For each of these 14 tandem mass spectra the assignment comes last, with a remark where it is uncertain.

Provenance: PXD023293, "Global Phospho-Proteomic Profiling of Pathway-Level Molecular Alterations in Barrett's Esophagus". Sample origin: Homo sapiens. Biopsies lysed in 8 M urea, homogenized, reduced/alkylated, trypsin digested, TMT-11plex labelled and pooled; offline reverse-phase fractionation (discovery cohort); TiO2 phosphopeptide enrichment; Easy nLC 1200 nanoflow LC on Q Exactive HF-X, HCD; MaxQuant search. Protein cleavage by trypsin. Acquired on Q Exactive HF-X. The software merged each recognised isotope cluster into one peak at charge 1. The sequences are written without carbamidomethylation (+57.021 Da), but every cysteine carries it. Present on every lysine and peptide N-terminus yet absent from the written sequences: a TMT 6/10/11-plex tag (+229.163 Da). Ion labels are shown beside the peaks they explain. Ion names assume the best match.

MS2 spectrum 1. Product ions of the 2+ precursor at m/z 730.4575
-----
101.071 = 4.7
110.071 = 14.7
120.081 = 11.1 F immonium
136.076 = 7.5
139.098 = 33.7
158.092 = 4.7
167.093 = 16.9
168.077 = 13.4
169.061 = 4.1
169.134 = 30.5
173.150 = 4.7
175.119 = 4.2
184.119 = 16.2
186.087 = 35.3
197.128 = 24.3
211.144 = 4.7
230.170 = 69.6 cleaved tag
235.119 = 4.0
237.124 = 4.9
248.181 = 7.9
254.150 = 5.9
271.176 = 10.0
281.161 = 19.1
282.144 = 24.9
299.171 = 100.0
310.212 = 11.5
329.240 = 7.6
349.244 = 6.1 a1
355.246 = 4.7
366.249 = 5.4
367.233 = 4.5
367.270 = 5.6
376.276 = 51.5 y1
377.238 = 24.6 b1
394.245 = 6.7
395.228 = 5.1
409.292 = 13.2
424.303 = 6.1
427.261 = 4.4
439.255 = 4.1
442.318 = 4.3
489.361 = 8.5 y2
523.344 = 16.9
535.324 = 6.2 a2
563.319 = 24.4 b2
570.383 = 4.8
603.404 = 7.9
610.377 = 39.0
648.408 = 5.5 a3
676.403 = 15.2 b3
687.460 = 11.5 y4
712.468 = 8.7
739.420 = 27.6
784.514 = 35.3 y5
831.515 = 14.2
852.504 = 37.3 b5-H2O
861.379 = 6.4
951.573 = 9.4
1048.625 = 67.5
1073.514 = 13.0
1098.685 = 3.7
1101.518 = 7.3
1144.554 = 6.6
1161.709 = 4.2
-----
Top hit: FWLPPTIK - near certain
Formula: C68[13C]8H116N12[15N]2O14 | Matched intensity: 30% | Bonds covered: 6 of 7 | Observed mass: 1458.900 Da

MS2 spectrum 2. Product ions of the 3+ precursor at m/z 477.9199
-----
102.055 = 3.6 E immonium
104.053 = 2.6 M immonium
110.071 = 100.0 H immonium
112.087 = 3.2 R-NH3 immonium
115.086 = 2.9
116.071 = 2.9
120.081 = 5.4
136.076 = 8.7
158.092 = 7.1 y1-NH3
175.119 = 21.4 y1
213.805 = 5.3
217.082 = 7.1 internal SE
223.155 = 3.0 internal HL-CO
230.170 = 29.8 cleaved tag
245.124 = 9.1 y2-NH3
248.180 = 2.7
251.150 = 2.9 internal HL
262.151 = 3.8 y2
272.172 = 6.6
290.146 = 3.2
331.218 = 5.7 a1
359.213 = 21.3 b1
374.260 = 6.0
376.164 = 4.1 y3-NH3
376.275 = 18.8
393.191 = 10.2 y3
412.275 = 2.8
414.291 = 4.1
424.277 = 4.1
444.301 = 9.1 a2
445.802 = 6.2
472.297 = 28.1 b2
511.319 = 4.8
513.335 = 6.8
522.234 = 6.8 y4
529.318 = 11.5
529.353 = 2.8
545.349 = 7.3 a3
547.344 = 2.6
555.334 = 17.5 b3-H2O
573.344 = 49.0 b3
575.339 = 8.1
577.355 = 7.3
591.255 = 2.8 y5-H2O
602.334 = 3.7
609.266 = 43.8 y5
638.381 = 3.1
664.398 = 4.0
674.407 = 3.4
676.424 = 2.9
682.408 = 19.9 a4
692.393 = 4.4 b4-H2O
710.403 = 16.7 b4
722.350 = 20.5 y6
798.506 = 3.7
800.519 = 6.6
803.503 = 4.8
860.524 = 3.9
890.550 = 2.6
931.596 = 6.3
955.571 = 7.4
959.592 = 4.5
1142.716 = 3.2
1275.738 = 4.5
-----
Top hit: ELTHLSEMSR - near certain
Formula: C57[13C]4H103N16[15N]O20S | Matched intensity: 71% | Bonds covered: 9 of 9 | Observed mass: 1430.738 Da

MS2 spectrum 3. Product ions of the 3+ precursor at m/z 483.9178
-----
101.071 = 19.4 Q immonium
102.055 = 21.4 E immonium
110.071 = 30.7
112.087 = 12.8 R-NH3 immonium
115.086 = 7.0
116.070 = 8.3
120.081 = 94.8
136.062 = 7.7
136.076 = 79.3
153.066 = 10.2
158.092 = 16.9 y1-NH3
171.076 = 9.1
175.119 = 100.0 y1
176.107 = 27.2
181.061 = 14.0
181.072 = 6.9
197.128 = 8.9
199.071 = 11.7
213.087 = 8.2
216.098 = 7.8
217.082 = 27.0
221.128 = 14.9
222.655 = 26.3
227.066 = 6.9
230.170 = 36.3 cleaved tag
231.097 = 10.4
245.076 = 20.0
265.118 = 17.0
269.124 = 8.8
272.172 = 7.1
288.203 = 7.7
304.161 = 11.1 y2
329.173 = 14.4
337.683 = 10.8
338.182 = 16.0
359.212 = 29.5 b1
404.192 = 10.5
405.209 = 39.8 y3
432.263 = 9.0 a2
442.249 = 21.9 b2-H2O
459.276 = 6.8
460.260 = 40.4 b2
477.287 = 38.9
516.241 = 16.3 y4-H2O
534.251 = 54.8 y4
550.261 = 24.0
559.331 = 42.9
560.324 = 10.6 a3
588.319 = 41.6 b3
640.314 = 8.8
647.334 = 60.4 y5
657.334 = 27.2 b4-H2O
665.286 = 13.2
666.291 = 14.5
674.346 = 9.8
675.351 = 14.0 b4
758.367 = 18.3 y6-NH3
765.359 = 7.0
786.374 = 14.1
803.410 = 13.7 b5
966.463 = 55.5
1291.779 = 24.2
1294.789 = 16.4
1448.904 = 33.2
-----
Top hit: ETQSQLETER - near certain
Formula: C56[13C]4H101N16[15N]O24 | Matched intensity: 42% | Bonds covered: 9 of 9 | Observed mass: 1448.732 Da

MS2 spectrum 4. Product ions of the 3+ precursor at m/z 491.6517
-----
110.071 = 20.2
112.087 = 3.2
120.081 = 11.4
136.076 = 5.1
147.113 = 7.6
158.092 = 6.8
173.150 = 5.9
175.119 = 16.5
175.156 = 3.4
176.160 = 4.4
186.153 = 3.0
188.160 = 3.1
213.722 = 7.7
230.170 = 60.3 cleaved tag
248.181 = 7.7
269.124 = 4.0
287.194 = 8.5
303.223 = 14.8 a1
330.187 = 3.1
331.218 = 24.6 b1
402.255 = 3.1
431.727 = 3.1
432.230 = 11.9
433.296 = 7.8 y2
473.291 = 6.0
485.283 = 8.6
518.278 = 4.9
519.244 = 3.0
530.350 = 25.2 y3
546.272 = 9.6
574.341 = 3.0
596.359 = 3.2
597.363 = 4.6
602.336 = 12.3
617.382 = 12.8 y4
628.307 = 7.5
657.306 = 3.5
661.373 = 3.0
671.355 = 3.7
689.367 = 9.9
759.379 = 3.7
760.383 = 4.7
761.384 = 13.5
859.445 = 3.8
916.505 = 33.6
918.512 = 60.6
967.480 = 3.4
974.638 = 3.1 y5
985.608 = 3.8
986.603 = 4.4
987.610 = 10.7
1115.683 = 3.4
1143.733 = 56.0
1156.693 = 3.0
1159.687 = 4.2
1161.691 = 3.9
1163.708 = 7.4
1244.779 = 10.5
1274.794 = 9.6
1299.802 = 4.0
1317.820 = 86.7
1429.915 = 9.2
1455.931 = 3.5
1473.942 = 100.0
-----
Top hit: TPAKSPGK - very likely
Formula: C58[13C]12H120N13[15N]3O17 | Matched intensity: 18% | Bonds covered: 5 of 7 | Observed mass: 1471.933 Da

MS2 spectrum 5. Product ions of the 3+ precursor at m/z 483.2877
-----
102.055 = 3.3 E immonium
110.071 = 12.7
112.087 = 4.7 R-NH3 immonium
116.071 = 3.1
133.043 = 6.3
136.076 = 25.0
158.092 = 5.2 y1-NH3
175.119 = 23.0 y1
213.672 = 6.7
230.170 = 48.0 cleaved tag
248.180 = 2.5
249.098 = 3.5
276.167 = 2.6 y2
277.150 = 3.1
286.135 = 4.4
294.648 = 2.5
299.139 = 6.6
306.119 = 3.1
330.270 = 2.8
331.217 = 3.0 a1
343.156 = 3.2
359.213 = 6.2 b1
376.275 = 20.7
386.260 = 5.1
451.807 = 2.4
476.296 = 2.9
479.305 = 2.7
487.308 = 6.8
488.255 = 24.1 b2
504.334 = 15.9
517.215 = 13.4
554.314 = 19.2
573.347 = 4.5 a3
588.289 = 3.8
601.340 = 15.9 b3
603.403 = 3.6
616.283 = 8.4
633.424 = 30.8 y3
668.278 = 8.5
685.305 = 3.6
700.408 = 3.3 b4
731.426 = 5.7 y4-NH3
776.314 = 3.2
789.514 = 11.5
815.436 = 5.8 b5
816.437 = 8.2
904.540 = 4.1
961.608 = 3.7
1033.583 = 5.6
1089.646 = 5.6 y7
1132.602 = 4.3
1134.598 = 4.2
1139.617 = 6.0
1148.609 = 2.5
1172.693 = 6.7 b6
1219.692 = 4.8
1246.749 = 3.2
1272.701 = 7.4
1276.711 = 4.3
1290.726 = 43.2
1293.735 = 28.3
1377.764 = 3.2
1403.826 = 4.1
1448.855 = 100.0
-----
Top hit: EEIVDKTR - near certain
Formula: C57[13C]8H112N14[15N]2O20 | Matched intensity: 30% | Bonds covered: 7 of 7 | Observed mass: 1446.841 Da

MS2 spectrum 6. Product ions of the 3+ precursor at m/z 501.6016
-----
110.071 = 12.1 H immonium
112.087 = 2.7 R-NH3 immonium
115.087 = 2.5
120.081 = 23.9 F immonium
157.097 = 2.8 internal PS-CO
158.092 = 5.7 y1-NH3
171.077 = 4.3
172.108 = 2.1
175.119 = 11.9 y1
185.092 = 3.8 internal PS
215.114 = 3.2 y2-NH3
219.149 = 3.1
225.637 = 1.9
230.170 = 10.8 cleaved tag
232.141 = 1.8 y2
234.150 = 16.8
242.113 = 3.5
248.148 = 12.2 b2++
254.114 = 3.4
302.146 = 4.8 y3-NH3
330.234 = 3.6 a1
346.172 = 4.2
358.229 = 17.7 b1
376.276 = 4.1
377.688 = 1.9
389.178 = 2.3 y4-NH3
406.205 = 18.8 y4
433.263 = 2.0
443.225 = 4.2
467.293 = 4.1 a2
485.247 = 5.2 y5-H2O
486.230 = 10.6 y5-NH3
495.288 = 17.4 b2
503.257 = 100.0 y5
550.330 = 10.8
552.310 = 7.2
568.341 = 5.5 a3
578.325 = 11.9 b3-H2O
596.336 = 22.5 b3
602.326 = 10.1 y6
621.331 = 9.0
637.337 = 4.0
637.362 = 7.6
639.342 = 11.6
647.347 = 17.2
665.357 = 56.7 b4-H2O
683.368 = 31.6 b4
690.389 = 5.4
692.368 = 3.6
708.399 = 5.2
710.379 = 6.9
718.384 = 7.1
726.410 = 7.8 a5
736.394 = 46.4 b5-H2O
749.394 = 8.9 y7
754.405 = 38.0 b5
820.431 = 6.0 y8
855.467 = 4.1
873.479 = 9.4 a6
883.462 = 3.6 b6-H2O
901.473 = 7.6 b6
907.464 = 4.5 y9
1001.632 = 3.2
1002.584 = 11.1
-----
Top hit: QHTSAFVPSSGR - near certain
Formula: C62[13C]4H104N19[15N]O20 | Matched intensity: 76% | Bonds covered: 10 of 11 | Observed mass: 1501.783 Da

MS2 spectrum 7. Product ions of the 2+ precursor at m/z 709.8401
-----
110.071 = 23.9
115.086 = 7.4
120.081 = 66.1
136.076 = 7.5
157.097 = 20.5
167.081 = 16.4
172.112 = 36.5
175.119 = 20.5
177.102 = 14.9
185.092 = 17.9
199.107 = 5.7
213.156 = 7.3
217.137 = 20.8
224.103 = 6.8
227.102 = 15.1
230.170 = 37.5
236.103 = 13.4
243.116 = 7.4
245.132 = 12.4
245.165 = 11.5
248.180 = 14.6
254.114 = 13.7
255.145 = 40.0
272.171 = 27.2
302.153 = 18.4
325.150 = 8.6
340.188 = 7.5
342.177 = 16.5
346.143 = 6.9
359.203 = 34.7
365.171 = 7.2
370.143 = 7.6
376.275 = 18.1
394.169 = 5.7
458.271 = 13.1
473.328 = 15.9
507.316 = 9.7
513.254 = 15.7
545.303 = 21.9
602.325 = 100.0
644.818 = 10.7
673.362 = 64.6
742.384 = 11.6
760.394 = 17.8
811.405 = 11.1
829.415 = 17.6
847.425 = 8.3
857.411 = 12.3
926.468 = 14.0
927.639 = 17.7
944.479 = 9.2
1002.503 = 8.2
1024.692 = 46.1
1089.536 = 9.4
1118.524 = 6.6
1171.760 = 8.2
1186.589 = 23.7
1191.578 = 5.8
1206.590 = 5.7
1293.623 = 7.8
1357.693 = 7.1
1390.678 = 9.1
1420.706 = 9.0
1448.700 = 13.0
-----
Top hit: no reliable match
Observed mass: 1417.666 Da

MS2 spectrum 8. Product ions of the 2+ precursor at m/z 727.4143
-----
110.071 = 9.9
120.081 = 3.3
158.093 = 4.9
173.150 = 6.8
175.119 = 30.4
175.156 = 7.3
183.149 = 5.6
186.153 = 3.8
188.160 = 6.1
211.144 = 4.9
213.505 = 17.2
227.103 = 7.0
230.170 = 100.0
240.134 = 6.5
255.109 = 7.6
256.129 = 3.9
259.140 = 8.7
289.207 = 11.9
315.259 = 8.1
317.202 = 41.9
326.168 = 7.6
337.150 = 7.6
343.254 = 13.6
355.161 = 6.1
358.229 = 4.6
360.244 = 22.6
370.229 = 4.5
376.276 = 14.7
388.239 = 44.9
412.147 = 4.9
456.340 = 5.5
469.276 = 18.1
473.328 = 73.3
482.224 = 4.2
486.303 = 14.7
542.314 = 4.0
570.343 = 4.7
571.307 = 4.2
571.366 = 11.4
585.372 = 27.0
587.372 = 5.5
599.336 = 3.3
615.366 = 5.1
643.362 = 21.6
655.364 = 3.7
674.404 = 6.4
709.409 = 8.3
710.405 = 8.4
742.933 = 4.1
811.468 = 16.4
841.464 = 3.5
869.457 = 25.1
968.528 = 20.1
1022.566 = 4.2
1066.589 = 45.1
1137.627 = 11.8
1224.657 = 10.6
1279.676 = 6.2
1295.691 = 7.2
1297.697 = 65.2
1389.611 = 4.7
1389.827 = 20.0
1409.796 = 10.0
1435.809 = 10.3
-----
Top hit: unassigned
Observed mass: 1452.814 Da

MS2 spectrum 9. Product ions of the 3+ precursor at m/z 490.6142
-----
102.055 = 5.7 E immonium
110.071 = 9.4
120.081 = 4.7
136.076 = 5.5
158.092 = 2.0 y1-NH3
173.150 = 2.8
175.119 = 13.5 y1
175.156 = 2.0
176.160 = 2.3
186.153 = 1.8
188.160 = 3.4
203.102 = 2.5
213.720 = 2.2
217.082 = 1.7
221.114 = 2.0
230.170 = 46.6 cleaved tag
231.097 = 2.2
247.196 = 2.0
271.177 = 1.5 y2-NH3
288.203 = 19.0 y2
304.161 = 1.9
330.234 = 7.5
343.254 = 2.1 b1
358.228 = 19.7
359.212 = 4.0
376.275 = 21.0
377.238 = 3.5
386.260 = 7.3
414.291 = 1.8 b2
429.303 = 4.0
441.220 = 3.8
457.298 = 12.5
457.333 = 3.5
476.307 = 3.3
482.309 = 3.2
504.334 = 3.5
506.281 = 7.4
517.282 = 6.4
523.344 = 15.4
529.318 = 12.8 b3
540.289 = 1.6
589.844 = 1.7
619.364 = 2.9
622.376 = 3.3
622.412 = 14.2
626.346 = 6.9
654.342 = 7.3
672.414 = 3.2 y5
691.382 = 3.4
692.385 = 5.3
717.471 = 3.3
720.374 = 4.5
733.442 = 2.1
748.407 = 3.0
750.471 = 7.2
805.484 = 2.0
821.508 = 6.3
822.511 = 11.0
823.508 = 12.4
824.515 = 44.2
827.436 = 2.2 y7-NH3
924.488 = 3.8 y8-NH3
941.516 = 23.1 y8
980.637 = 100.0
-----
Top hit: LADPGDREVLR - very likely
Formula: C60[13C]4H109N18[15N]O20 | Matched intensity: 25% | Bonds covered: 6 of 10 | Observed mass: 1468.821 Da

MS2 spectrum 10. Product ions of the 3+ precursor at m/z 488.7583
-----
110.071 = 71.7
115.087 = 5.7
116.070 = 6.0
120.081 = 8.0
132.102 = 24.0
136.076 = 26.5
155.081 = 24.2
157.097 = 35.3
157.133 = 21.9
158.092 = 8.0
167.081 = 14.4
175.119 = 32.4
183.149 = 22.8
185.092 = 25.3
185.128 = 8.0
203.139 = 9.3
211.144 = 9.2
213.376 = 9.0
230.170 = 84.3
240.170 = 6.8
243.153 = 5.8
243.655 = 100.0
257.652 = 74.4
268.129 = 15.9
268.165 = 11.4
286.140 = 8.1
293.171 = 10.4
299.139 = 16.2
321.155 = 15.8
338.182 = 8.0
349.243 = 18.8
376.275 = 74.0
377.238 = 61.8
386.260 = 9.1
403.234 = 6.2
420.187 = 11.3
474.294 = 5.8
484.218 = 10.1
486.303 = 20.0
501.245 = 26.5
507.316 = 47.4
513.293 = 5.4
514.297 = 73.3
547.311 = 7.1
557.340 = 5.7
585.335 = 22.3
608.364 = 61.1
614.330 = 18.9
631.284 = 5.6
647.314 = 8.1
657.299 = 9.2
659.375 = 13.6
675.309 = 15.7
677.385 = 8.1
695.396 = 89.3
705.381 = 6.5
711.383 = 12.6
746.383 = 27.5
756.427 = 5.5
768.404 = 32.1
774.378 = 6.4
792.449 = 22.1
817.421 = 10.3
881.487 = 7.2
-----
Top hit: unassigned
Observed mass: 1463.253 Da

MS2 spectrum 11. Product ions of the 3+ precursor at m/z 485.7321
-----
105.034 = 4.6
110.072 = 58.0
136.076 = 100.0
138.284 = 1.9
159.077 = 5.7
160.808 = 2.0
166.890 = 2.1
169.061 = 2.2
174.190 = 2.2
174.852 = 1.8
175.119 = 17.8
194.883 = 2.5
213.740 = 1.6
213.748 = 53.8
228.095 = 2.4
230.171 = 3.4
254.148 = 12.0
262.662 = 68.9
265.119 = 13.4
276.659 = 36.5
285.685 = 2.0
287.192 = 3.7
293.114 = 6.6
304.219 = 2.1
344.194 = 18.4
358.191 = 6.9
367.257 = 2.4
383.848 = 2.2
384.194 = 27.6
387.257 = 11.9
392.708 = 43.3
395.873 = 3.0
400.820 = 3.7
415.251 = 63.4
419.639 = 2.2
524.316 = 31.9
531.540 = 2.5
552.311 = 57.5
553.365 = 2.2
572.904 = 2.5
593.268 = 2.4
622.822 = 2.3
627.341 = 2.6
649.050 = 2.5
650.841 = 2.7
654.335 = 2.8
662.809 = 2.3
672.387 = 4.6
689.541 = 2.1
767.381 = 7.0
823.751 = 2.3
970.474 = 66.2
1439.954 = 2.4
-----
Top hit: unidentified
Observed mass: 1454.174 Da

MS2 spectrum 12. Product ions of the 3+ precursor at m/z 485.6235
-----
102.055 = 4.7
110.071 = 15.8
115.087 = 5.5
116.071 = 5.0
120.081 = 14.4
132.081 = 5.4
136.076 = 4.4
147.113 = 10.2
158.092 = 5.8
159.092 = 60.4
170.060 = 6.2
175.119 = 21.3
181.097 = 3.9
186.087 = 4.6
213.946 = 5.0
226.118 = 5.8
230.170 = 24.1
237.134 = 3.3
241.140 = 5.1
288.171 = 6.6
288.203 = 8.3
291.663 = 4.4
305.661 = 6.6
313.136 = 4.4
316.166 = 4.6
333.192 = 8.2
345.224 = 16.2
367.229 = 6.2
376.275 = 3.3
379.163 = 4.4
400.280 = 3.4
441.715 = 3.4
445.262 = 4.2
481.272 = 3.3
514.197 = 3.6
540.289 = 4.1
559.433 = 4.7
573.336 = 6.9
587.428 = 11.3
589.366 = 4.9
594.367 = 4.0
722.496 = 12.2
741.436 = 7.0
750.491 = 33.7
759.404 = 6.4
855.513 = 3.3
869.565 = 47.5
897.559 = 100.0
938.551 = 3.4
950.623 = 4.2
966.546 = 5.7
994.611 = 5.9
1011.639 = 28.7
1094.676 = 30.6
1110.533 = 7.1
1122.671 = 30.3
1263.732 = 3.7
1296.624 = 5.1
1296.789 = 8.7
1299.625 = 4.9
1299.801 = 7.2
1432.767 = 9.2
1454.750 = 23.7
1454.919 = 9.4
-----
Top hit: unknown
Observed mass: 1453.849 Da

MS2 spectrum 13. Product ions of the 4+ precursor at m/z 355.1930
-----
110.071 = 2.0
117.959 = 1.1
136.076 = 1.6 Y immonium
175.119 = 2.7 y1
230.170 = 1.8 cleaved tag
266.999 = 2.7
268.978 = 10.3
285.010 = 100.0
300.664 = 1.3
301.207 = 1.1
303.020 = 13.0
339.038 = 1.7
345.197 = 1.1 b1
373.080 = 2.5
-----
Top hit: DYDRNPPRR - toss-up
Observed mass: 1416.743 Da

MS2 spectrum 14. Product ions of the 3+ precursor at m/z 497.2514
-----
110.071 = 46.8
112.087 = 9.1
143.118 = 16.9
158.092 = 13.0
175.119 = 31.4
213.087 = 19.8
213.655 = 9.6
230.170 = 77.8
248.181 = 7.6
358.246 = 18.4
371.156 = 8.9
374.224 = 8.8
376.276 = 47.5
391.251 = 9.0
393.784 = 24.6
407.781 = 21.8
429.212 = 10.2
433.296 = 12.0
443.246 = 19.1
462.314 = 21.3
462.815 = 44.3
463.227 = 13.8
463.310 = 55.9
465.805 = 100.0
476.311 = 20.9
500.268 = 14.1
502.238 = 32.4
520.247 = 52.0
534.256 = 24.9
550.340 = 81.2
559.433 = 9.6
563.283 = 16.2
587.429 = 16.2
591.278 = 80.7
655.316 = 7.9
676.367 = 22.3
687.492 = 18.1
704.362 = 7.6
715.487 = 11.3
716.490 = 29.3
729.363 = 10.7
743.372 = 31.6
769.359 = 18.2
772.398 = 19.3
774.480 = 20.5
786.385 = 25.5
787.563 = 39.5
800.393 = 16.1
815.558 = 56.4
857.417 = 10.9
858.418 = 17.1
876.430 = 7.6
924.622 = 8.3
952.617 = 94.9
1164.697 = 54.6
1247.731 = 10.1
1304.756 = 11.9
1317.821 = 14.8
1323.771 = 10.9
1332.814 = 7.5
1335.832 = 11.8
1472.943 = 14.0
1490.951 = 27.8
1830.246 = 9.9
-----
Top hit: unknown
Observed mass: 1488.732 Da